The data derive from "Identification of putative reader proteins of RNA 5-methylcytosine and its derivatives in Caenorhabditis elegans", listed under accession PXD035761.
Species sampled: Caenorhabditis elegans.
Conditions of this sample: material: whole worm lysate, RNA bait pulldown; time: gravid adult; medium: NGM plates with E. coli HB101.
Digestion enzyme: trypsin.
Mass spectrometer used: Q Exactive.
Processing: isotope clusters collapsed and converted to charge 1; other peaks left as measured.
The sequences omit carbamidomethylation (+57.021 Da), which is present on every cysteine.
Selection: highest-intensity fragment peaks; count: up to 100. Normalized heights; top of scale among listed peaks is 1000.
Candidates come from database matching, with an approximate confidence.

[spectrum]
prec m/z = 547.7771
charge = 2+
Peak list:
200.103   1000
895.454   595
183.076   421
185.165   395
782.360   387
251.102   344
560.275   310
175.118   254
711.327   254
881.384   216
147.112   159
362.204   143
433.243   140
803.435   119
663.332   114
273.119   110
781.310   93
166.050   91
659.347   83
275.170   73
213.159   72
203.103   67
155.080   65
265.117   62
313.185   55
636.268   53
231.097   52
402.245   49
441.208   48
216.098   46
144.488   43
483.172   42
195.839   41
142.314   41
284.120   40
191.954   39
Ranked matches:
1. AQIAYN(deam)ASQK - firm, 98%
Modifications: deamidation on N6
Calculated mass: 1093.5404 Da
Precursor mass error: -0.7 ppm
Bonds covered: 7 of 9
Protein's organism: Caenorhabditis elegans
Precursor neutral mass: 1093.540 Da
Order not shown by the fragments: A1-Q2, Y5-N6
Explained peaks: y1 147.112, b2-17 183.076, b2 200.103, int(SQ) 216.098, y2 275.170, b3 313.185, y3 362.204, y4 433.243, y6 711.327, y7 782.360, y8 895.454